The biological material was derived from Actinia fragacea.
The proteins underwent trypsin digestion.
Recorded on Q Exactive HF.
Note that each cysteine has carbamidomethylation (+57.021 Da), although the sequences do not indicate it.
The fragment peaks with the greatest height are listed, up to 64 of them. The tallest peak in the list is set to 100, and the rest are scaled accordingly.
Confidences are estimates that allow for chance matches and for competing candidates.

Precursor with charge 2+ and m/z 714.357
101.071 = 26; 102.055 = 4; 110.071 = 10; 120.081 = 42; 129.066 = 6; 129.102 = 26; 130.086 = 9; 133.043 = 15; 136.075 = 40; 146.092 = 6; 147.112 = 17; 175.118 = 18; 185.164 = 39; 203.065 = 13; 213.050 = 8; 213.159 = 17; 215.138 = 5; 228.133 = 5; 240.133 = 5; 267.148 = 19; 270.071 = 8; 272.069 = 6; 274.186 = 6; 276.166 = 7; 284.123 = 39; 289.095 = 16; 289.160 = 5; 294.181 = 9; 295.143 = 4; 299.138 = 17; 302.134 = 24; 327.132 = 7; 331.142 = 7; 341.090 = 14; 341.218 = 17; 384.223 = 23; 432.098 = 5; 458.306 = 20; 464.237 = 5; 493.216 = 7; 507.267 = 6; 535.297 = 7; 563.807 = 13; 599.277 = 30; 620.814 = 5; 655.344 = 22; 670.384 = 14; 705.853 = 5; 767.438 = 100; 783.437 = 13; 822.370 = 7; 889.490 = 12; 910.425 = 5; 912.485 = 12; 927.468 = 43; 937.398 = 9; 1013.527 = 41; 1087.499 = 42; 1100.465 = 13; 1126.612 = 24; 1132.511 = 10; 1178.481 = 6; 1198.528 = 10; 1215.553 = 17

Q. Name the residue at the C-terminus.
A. That is arginine (R).

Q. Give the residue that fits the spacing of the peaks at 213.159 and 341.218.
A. Here the gap is 128.059, a match for glutamine (Q) with its residue mass of 128.059.

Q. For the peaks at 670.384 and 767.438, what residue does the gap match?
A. The match is proline (P): gap 97.054, residue mass 97.053.

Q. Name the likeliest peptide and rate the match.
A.
#1 LVQCCPPDAIVR (99%)

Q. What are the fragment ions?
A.
- Imm-Q, 101.071
- Imm-C(cam), 133.043
- y1, 175.118
- a2, 185.164
- b2, 213.159
- y2, 274.186
- internal-PDA, 284.123
- b3, 341.218
- y7++, 384.223
- y4, 458.306
- y8++, 464.237
- y10-H2O++, 599.277
- y6, 670.384
- y7, 767.438
- y8, 927.468
- y9, 1087.499
- y10-NH3, 1198.528
- y10, 1215.553
Apparently also in the isolation window: YYYDESIGTCR/2 at m/z 713.80, with b2 327.132, y4 493.216, y7 822.370, y8 937.398, y9 1100.465